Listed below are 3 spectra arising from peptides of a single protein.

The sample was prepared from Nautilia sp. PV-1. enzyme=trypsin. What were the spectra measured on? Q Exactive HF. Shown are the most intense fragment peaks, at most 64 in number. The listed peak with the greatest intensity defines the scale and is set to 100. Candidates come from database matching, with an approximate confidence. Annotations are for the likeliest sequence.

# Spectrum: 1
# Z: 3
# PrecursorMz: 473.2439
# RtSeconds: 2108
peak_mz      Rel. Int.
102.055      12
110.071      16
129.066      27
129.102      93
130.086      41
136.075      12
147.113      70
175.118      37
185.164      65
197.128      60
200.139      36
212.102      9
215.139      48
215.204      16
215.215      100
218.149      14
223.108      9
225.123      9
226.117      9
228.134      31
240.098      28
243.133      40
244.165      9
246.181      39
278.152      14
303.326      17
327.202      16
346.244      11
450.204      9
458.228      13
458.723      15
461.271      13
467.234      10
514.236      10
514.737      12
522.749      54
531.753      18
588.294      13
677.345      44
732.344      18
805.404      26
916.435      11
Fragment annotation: {"147.113": "y1", "218.149": "y2", "346.244": "y3", "461.271": "y4", "677.345": "y6", "805.404": "y7", "467.234": "y8^2", "531.753": "y9^2", "588.294": "y10^2", "243.133": "b2", "129.102": "y1-H2O", "130.086": "y1-NH3", "200.139": "y2-H2O", "916.435": "y8-NH3", "458.228": "y8-H2O^2", "458.723": "y8-NH3^2", "522.749": "y9-H2O^2", "225.123": "b2-H2O", "102.055": "a1", "215.139": "a2"}
Putative peptide: ELIEQQSEDKAK
Match confidence: 99%

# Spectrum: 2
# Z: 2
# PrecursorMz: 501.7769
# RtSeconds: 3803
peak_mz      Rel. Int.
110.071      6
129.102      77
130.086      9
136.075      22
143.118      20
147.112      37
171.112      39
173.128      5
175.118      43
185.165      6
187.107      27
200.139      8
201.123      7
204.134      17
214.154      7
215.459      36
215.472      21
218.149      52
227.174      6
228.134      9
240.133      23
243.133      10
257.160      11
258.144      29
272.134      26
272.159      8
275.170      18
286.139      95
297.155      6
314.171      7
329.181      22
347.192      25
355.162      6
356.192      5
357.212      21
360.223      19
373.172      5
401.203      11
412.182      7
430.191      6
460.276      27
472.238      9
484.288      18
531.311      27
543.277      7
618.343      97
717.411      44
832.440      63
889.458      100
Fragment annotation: {"147.112": "y1", "218.149": "y2", "347.192": "y3", "460.276": "y4", "531.311": "y5", "618.343": "y6", "717.411": "y7", "832.440": "y8", "889.458": "y9", "171.112": "b2", "286.139": "b3", "472.238": "b5", "543.277": "b6", "129.102": "y1-H2O", "130.086": "y1-NH3", "200.139": "y2-H2O", "201.123": "y2-NH3", "329.181": "y3-H2O", "143.118": "a2", "258.144": "a3", "187.107": "internal-VS", "243.133": "internal-LE", "272.159": "internal-SAL", "314.171": "internal-ALE", "373.172": "internal-DVSA", "401.203": "internal-SALE"}
Putative peptide: LGDVSALEAK
Match confidence: 99%

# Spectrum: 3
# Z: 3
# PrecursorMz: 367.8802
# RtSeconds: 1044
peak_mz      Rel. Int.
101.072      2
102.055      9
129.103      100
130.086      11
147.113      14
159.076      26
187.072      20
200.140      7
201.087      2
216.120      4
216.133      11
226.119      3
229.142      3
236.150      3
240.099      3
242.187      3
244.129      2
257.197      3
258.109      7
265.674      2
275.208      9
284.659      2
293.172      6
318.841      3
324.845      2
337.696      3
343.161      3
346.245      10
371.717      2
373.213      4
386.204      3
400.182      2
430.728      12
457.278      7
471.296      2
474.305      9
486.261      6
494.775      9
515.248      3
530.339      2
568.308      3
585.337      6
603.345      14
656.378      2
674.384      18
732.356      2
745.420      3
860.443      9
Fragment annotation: {"147.113": "y1", "275.208": "y2", "346.245": "y3", "474.305": "y4", "603.345": "y5", "674.384": "y6", "337.696": "y6^2", "745.420": "y7", "373.213": "y7^2", "860.443": "y8", "430.728": "y8^2", "494.775": "y9^2", "242.187": "b2", "129.103": "y1-H2O", "130.086": "y1-NH3", "257.197": "y2-H2O", "457.278": "y4-NH3", "229.142": "y4-NH3^2", "585.337": "y5-H2O", "293.172": "y5-H2O^2", "656.378": "y6-H2O", "486.261": "y9-NH3^2", "159.076": "internal-DA-CO", "187.072": "internal-DA", "200.140": "internal-AK", "201.087": "internal-AE", "216.133": "internal-KD-CO", "240.099": "internal-EQ-H2O", "244.129": "internal-KD", "258.109": "internal-EQ", "386.204": "internal-KDAA", "400.182": "internal-AAEQ", "101.072": "imm Q", "102.055": "imm E"}
Putative peptide: LKDAAEQAKK
Match confidence: 99%

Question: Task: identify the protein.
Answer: Chaperone protein DnaK (dnaK, B9L8Z0, Nautilia profundicola).

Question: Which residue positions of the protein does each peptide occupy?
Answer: LKDAAEQAKK (256-265), LGDVSALEAK (552-561), ELIEQQSEDKAK (567-578).

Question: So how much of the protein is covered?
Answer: Out of 626 residues, 32; that is 5%.